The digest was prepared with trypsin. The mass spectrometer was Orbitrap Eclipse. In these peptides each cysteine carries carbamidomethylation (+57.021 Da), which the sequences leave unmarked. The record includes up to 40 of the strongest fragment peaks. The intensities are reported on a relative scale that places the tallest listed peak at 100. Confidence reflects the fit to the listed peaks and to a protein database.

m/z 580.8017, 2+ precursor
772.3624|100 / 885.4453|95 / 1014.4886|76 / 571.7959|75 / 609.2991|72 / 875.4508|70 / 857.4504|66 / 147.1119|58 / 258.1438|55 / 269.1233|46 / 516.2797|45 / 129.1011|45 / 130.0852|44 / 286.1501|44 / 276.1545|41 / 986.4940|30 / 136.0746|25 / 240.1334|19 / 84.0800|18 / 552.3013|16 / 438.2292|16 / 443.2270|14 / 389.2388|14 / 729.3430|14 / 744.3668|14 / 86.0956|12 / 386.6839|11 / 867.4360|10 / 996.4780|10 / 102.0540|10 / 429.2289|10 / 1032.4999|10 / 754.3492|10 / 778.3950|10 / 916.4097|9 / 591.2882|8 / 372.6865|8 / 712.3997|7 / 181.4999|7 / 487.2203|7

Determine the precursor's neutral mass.
1159.589 Da, which is the difference m/z − 1.00728 multiplied by 2.

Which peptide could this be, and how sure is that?
ERPPEYLEK
How sure: almost certain
Next best: none

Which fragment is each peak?
84.0800  Imm-K-NH3
86.0956  Imm-L/I
102.0540  a1
129.1011  y1-H2O
130.0852  y1-NH3
136.0746  Imm-Y
147.1119  y1
258.1438  y2-H2O
269.1233  b2-NH3
276.1545  y2
286.1501  b2
386.6839  b6^2
389.2388  y3
438.2292  y7^2
443.2270  b7^2
487.2203  int PPEY
516.2797  y8^2
552.3013  y4
571.7959  prec-H2O^2
591.2882  b5-H2O
609.2991  b5
729.3430  int PPEYLE
744.3668  a6
754.3492  b6-H2O
772.3624  b6
778.3950  y6
857.4504  a7
867.4360  b7-H2O
875.4508  y7
885.4453  b7
986.4940  a8
996.4780  b8-H2O
1014.4886  b8

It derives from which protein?
NADP-dependent oxidoreductase domain-containing protein (KIW84_057180, A0A9D4X0A7, Pisum sativum), residues 124 to 132.

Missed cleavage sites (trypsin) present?
The peptide contains none.

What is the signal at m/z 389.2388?
At m/z 389.2388: y3, corresponding to the last 3 residues (LEK), charge 1+.

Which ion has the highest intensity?
Peak m/z 772.3624 -> b6: the first 6 residues (ERPPEY), charge 1+.